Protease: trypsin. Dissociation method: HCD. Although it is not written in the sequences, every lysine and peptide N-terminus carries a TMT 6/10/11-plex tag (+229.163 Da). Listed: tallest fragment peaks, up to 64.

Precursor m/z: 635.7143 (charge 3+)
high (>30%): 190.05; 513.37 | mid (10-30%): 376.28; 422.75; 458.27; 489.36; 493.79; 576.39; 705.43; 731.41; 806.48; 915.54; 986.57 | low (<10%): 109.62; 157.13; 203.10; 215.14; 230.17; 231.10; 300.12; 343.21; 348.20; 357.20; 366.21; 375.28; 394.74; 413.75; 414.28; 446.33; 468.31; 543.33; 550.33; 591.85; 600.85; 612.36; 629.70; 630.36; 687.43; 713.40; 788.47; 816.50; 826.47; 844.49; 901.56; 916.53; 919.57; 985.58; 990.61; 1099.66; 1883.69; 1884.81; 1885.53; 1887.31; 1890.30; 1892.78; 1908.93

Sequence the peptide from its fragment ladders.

The precursor sits at m/z 635.7143 with charge 3+, so the neutral mass is 1904.121 Da.

From a start of water plus a proton (19.018), the y ions read from the C-terminal end:
y1 376.28: +357.26 = K(+229.16)
y2 489.36: +113.08 = L/I
y3 576.39: +87.03 = S
y4 705.43: +129.04 = E
y5 806.48: +101.05 = T
y6 919.57: +113.09 = L/I
y7 990.61: +71.04 = A
Remainder from the last y ion to MH+: 914.52 = an unread stretch

b ladder as read from the N-terminus, with a proton (1.007) as the base:
b 543.33: +542.32 = an unread stretch
b 630.36: +87.03 = S
b 731.41: +101.05 = T
b 844.49: +113.08 = L/I
b 915.54: +71.05 = A
b 986.57: +71.03 = A
b 1099.66: +113.09 = L/I

So far the sequence reads <542.32>STLAALTESLK, with masses in place of the unread parts. L = Leu or Ile.

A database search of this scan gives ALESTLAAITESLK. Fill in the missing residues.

- (+229.16)-ALE: calculated 542.327, observed 542.32
The peptide's calculated mass is 1904.124 Da.

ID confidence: probable
Fragment annotation:
ion	m/z
internal-TE-CO	203.10
internal-TL	215.14
tag ion	230.17
internal-TE	231.10
y1+	376.28
y5-H2O++	394.74
y2+	489.36
b3+	543.33
y3+	576.39
b4-H2O+	612.36
precursor-H2O+++	629.70
b4+	630.36
y4-H2O+	687.43
y4+	705.43
b5-H2O+	713.40
b5+	731.41
y5-H2O+	788.47
y5+	806.48
a6+	816.50
b6+	844.49
y6-H2O+	901.56
b7+	915.54
y6+	919.57
b8+	986.57
y7+	990.61
b9+	1099.66